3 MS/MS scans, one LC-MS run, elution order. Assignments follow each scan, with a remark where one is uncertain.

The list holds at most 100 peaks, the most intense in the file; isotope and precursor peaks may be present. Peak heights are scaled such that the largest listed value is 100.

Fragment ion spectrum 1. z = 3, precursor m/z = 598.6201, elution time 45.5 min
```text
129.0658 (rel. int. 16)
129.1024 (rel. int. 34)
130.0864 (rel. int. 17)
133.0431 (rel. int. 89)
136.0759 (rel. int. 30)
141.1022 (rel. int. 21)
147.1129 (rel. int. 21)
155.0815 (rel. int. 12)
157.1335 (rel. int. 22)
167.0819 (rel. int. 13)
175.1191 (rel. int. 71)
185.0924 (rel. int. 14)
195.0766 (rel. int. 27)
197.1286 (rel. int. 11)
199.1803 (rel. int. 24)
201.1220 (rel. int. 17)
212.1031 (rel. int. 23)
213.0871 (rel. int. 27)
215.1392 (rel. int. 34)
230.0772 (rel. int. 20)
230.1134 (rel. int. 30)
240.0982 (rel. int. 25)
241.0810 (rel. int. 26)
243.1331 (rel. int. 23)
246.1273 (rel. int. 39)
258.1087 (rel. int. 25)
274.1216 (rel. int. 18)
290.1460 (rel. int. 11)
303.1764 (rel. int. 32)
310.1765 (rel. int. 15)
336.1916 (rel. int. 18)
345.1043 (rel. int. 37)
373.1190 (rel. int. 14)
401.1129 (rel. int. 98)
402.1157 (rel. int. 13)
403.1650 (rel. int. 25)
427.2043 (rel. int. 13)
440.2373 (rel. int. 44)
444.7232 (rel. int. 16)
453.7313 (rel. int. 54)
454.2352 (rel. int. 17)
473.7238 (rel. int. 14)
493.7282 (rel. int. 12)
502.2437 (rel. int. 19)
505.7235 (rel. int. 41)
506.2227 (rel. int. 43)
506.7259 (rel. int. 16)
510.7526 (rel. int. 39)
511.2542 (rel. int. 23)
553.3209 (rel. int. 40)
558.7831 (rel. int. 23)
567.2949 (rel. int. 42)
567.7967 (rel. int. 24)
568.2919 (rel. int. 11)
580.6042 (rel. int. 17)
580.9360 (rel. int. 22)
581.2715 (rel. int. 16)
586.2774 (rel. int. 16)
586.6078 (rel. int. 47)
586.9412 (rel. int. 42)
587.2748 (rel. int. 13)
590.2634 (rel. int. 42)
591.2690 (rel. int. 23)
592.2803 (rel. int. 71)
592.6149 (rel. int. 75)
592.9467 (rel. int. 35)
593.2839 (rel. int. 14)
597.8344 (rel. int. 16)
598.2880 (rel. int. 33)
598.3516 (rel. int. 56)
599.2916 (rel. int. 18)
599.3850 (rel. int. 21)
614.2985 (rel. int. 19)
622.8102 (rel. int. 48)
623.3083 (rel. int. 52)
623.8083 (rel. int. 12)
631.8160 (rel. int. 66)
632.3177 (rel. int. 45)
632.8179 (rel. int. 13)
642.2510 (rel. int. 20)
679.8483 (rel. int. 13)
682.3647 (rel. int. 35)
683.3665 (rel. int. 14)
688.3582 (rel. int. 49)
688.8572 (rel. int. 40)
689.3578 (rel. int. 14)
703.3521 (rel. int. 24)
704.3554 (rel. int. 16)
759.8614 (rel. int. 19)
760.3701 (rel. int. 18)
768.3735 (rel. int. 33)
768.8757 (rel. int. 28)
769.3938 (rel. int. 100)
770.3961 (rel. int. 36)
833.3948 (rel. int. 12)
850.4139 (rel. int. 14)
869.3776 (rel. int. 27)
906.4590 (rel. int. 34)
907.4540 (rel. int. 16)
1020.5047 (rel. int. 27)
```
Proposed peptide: QEC[+57.0215]LELNHSELHQR at M+1 - 0.99
Chemical formula: C73H117N25O26S
Interpreted peaks: y6 769.3938, b3-NH3 401.1129, immonium C(cam) 133.0431, parent-H2O+++ isotope 592.6149, y1 175.1191, parent-H2O+++ 592.2803, y10++ 631.8160, y7++ 453.7313, y10-NH3++ 623.3083, y11++ 688.3582, y10-H2O++ 622.8102, y10++ isotope 632.3177, y3 440.2373, y9++ 567.2949, y4 553.3209, y11++ isotope 688.8572, y8++ 510.7526, C[+57.0215]L-CO internal 246.1273, y6 isotope 770.3961, parent-H2O+++ 2nd isotope 592.9467, y5 682.3647, LE-CO internal 215.1392, y7 906.4590, y12++ 768.3735, parent+++ 598.2880, y2 303.1764, a2 230.1134, y12++ isotope 768.8757, b7-H2O 869.3776, y8 1020.5047, b2-NH3 241.0810, b2 258.1087, b2-H2O 240.0982, EC[+57.0215]L internal 403.1650, y9++ isotope 567.7967, y9-NH3++ 558.7831, LE internal 243.1331, y8++ isotope 511.2542, b5-H2O 642.2510, y12-NH3++ 759.8614, y8-NH3++ 502.2437, C[+57.0215]L internal 274.1216, y12-NH3++ isotope 760.3701, y7++ isotope 454.2352, y7-H2O++ 444.7232, y5 isotope 683.3665, y11++ 2nd isotope 689.3578, parent-H2O+++ 3rd isotope 593.2839, y10++ 2nd isotope 632.8179, y11-NH3++ 679.8483, b3-NH3 isotope 402.1157, y10-NH3++ isotope 623.8083

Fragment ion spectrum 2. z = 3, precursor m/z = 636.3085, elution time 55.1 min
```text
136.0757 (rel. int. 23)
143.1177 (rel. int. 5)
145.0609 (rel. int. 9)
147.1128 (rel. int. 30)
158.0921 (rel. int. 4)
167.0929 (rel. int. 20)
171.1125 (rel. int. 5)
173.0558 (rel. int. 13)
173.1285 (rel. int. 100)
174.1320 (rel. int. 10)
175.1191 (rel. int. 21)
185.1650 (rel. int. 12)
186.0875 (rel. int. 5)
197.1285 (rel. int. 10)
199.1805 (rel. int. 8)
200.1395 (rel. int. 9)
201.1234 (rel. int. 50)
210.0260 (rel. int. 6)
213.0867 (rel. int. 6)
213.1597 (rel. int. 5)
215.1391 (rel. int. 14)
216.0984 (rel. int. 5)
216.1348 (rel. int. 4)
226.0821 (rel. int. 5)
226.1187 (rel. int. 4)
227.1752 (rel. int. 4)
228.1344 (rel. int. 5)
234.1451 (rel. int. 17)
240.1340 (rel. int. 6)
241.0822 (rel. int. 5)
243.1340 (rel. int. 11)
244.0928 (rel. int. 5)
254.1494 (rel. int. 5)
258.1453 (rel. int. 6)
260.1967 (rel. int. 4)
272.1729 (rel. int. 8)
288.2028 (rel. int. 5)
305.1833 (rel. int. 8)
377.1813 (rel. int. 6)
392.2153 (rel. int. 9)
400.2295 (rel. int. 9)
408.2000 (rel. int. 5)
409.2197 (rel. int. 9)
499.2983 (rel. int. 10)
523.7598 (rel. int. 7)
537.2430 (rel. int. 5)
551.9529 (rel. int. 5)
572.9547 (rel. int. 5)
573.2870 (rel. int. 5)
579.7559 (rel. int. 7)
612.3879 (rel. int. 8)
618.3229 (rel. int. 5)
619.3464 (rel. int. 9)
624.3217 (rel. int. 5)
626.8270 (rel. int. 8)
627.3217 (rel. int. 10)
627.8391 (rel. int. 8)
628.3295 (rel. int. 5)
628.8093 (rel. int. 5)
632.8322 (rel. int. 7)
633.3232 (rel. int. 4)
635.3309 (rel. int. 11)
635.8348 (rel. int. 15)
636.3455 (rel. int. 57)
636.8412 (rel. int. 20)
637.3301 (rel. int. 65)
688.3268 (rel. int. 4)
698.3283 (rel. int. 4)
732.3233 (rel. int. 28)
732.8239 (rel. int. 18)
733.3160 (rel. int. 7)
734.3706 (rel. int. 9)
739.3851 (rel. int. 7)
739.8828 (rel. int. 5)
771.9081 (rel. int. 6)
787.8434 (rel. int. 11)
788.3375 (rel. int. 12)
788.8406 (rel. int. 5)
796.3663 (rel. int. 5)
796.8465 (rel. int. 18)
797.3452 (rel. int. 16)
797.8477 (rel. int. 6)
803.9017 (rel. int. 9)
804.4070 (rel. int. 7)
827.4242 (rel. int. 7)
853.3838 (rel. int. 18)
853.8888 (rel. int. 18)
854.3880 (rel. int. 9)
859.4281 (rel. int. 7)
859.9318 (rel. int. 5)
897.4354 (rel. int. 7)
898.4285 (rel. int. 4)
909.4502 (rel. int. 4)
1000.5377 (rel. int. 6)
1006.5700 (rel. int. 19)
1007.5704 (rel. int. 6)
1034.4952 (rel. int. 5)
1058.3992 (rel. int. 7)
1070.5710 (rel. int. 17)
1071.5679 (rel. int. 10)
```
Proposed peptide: GDQENVH[+57.0215]PDVM[+15.9949]LVQPR - 0.75
Interpreted peaks: y1 175.1191, y9-CH4SO 1006.5700, y9 1070.5710, b2 173.0558, y9 isotope 1071.5679, y4 499.2983, y13++ 803.9017, y3 400.2295, a2 145.0609, y5 612.3879, y2 272.1729, y14-NH3++ 859.4281, y12++ 739.3851, y10++ 632.8322, y13++ isotope 804.4070, y9-CH4SO isotope 1007.5704, y13-CH4SO++ 771.9081, y12++ isotope 739.8828, y10-NH3++ 624.3217, y14-NH3++ isotope 859.9318, y1-NH3 158.0921

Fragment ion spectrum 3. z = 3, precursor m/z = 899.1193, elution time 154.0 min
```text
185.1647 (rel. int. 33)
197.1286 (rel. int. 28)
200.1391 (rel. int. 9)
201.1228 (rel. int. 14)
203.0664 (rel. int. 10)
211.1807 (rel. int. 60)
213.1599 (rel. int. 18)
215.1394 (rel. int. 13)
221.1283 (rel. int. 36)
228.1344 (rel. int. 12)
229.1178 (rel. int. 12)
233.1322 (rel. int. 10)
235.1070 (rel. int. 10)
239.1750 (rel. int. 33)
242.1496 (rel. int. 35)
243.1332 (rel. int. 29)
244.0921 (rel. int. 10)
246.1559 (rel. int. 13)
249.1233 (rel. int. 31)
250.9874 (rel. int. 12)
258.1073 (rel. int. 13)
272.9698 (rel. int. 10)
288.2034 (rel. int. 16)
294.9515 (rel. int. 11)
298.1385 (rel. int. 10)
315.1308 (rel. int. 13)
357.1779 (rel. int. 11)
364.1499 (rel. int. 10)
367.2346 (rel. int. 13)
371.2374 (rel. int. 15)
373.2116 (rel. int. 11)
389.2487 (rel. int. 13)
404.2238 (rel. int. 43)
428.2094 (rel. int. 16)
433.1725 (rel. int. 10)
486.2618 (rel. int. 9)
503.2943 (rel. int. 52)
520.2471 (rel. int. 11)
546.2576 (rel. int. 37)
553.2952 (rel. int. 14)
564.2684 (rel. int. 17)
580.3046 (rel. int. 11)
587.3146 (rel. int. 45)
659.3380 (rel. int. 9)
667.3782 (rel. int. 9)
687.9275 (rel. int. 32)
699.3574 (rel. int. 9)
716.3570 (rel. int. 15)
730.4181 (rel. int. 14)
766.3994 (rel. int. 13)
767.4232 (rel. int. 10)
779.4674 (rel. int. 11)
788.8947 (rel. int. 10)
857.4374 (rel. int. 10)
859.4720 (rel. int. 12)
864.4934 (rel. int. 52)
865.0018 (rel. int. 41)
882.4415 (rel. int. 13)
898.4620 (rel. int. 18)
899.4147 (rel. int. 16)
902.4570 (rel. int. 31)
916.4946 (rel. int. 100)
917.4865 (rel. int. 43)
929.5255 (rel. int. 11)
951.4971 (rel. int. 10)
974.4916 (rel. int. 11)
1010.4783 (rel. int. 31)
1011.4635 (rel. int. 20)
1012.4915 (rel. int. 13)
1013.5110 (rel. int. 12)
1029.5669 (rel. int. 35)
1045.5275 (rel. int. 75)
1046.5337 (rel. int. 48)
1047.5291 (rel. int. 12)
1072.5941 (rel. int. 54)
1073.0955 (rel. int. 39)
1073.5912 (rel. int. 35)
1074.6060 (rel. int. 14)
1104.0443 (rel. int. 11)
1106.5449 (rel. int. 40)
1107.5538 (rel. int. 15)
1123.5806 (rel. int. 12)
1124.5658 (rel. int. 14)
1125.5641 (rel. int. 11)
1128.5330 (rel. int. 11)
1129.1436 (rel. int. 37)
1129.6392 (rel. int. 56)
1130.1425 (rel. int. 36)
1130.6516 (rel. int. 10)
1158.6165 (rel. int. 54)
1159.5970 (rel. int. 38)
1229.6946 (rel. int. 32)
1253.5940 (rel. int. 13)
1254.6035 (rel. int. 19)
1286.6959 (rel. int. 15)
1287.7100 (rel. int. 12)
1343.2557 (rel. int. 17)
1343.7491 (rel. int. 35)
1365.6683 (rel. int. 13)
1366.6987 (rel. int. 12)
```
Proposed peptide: TFDSLIQDALDGLM[+15.9949]LEGENIVSAAR at M+1 - 0.85
Chemical formula: C115H188N30O42S
Interpreted peaks: y9 916.4946, y10 1045.5275, y11 1158.6165, y5 503.2943, y10 isotope 1046.5337, y4 404.2238, b5-H2O 546.2576, a2 221.1283, b2 249.1233, b5 564.2684, y7 730.4181, y2 246.1559, QDA internal 315.1308, y8 859.4720, y10 2nd isotope 1047.5291, IQD internal 357.1779, b4-H2O 433.1725, b3 364.1499, y5-NH3 486.2618, b6-H2O 659.3380

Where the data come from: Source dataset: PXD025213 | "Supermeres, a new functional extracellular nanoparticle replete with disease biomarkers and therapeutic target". Species of origin: Homo sapiens. Extracellular nanoparticles (small extracellular vesicles, non-vesicular fractions, exomeres and supermeres) were isolated from DiFi colorectal cancer cells by sequential ultracentrifugation and iodixanol gradients. Their proteomes were compared by LC-MS/MS to define the protein content of supermeres. Proteolysis was carried out with trypsin. Note that the data were acquired on Q Exactive Plus with HCD fragmentation.